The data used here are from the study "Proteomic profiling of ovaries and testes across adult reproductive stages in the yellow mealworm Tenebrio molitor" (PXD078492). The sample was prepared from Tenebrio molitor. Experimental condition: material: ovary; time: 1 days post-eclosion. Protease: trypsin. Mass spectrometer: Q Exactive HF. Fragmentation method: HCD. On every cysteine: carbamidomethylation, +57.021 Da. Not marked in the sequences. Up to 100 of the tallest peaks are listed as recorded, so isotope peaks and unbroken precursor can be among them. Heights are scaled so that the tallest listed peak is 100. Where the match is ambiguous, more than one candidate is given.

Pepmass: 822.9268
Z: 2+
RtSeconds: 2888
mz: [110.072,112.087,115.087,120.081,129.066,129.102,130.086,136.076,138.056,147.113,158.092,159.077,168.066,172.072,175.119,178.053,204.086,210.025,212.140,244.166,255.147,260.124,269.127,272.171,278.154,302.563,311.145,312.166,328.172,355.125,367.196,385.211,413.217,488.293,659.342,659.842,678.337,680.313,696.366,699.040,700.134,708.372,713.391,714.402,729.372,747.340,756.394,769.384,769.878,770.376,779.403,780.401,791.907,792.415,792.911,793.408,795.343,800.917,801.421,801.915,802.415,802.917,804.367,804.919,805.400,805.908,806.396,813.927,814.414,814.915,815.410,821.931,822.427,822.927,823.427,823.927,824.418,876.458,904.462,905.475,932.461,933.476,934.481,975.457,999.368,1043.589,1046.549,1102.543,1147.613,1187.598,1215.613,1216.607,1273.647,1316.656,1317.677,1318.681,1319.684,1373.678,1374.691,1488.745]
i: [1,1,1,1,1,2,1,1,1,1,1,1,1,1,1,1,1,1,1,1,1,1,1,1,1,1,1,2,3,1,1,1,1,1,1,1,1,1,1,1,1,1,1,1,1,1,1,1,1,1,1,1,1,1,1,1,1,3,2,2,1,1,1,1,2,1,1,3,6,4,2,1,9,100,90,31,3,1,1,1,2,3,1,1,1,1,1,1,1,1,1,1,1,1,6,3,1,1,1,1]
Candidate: NGRP[Oxidation]GTIGYP[Oxidation]GLTGPR
ID confidence: leaning
Other candidates: -
Precursor neutral mass: 1643.839 Da
Peak identities:
* 175.12 = y1
* 272.17 = y2
* 713.39 = y7
* 876.46 = y8
* 933.48 = y9
* 1046.55 = y10
* 1147.61 = y11
* 1317.68 = y13
* 659.34 = y13^2
* 172.07 = b2
* 328.17 = b3
* 769.38 = b8
* 932.46 = b9
* 1215.61 = b12
* 1316.66 = b13
* 1373.68 = b14
* 158.09 = y1-NH3
* 255.15 = y2-NH3
* 312.17 = y3-NH3
* 413.22 = y4-NH3
* 696.37 = y7-NH3
* 1187.60 = y12-NH3
* 311.15 = b3-NH3
* 678.34 = b14-H2O^2
* 904.46 = a9
* 813.93 = parent-H2O^2
* 814.41 = parent-NH3^2
* 822.93 = parent^2
* 159.08 = int. GT
* 385.21 = int. P[Oxidation]GTI
* 112.09 = imm. R-NH3
* 136.08 = imm. Y
* 659.84 = y13^2+i
* 814.92 = parent-NH3^2+i
* 815.41 = parent-NH3^2+2i
* 823.43 = parent^2+i
* 823.93 = parent^2+2i
* 934.48 = y9+i
* 1216.61 = b12+i
* 1318.68 = y13+i
* 1319.68 = y13+2i
* 1374.69 = b14+i